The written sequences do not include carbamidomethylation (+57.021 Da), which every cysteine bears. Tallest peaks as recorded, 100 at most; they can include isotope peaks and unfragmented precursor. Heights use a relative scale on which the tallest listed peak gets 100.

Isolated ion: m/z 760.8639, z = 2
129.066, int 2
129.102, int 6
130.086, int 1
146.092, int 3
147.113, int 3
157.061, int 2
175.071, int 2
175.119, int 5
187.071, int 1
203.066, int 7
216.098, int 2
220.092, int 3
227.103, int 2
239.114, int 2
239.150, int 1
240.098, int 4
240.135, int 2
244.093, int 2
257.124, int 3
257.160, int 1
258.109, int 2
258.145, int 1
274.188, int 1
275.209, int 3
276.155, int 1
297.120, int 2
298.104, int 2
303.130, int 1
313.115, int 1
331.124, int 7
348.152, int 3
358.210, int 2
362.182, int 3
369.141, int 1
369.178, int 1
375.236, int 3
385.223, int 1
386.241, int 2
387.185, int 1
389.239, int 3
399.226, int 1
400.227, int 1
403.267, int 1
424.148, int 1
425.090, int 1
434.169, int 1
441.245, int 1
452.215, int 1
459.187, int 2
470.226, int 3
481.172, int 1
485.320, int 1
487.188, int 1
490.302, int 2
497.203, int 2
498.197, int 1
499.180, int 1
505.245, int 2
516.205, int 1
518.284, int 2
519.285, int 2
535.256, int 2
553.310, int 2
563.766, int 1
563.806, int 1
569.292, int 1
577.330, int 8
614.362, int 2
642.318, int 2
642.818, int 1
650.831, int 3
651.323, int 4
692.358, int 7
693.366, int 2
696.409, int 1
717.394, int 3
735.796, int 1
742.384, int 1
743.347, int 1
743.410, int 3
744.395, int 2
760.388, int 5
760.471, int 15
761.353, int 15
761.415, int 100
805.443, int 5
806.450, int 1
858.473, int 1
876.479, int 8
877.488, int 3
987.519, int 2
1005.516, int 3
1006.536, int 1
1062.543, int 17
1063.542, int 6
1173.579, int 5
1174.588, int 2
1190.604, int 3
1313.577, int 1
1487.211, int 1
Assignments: [(1062.543, "y10"), (577.330, "y5"), (876.479, "y8"), (692.358, "y6"), (331.124, "b3"), (203.066, "b2"), (1063.542, "y10 iso1"), (129.102, "y1-H2O"), (805.443, "y7"), (1173.579, "y11-NH3"), (240.098, "internal-GEA-H2O"), (651.323, "y12-NH3(2+)"), (147.113, "y1"), (1005.516, "y9"), (1190.604, "y11"), (275.209, "y2"), (877.488, "y8 iso1"), (257.124, "internal-QQ"), (650.831, "y12-H2O(2+)"), (459.187, "b4"), (175.071, "a2"), (258.109, "internal-GEA"), (244.093, "internal-DQ"), (693.366, "y6 iso1"), (386.241, "y3-NH3"), (490.302, "y4"), (216.098, "internal-SQ"), (1174.588, "y11-NH3 iso1"), (987.519, "y9-H2O"), (499.180, "b5-NH3"), (806.450, "y7 iso1"), (313.115, "b3-H2O"), (498.197, "b5-H2O"), (858.473, "y8-H2O"), (257.160, "internal-QK"), (303.130, "a3"), (403.267, "y3"), (187.071, "internal-GE"), (130.086, "y1-NH3"), (516.205, "b5"), (387.185, "internal-ALDS")]
Candidates:
1. SDQQGEALDSSQKK: secure
Molecular formula: C60H101N19O27
Error: +1.2 ppm
Bond coverage: 12 of 13
Source protein: Leucine-rich repeat flightless-interacting protein 1 (LRRFIP1, Q32MZ4)
Protein's organism: Homo sapiens
Measured neutral mass: 1519.713 Da

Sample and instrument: Taxon: Homo sapiens. Conditions of this sample: clinical group: histologically normal; time: adult; material: CD8+ T cells; extract: SDS-PAGE gel protein fractionation; method: gel fractionation, LTQ Orbitrap Elite; fraction: 06. Digestion enzyme: trypsin. The fragmentation method was HCD.